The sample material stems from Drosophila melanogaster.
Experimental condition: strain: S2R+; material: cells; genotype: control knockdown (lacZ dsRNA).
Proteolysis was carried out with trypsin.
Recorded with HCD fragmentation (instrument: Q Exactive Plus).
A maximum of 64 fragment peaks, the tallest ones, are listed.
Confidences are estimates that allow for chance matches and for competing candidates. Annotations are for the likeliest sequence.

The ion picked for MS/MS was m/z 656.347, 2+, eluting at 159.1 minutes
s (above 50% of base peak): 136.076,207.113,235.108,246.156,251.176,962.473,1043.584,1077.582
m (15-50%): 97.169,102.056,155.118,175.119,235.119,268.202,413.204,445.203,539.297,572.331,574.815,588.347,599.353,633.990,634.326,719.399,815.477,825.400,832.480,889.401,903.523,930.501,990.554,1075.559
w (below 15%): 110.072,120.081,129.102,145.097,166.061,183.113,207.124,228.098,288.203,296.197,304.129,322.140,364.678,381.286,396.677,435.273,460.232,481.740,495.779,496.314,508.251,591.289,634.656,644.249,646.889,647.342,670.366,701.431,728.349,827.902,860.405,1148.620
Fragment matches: immonium Y at 136.076, a(2) at 207.113, y(9) at 1077.582, b(2) at 235.108, y(4) at 572.331, y(9)^2+ at 539.297, y(5) at 719.399, y(1) at 175.119, y(6) at 832.480, y(7) at 903.523, y(8) at 990.554, y(10)^2+ at 574.815, y(3) at 435.273, immonium H at 110.072, y(10) at 1148.620, y(8)^2+ at 495.779, immonium F at 120.081, y(2) at 288.203, b(3) at 322.140, b(3)-18 at 304.129, precursor-18^2+ at 647.342
Proposed peptides:
1. YASSALFHFLR, 99%
Mods: none
Intensity explained: 39%
Protein match: Tubulin-specific chaperone D (Tbcd, Q9VQ78)
Measured neutral mass: 1310.679 Da